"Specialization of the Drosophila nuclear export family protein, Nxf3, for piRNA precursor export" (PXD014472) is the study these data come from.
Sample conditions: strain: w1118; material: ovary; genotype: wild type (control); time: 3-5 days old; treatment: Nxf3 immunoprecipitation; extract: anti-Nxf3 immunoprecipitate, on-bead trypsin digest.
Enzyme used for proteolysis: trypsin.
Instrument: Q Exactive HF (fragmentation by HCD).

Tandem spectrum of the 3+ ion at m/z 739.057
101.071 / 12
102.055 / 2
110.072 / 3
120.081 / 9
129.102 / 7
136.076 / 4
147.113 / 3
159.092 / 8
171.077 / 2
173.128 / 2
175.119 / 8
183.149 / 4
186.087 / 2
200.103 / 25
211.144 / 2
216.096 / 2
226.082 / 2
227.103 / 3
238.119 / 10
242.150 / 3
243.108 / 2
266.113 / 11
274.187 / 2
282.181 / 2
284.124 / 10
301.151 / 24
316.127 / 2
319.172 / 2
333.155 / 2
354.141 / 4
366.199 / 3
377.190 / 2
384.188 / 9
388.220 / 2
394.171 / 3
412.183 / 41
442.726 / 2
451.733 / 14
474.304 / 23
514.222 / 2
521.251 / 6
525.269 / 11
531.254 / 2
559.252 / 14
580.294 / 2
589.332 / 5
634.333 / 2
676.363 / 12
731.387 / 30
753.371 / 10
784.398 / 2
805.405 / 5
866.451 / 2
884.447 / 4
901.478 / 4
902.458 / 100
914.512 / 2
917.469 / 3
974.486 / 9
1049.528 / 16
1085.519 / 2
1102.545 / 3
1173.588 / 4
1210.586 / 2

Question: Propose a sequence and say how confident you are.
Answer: QGFAKPTAIQAQGWPIAMSGR, 99%

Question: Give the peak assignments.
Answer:
mz,ion
175.119,y1 +R
319.172,y3 +SG
521.251,y5 +AM
634.333,y6 +I
731.387,y7 +P
366.199,y7(2+)
917.469,y8 +W
974.486,y9 +G
1102.545,y10 +Q
1173.588,y11 +A
186.087,b2 +QG
333.155,b3 +F
914.512,b9
1085.519,y10-NH3
316.127,b3-NH3
784.398,b8-NH3
101.071,a1
282.181,internal PIA
120.081,imm F
159.092,imm W

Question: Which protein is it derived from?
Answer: RNA helicase (DmRH5, Q8MZI3), residues 175 to 195.

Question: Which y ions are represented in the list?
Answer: y1, y3, y5, y6, y7, y8, y9, y10 and y11.

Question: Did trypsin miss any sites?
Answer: Count: 0.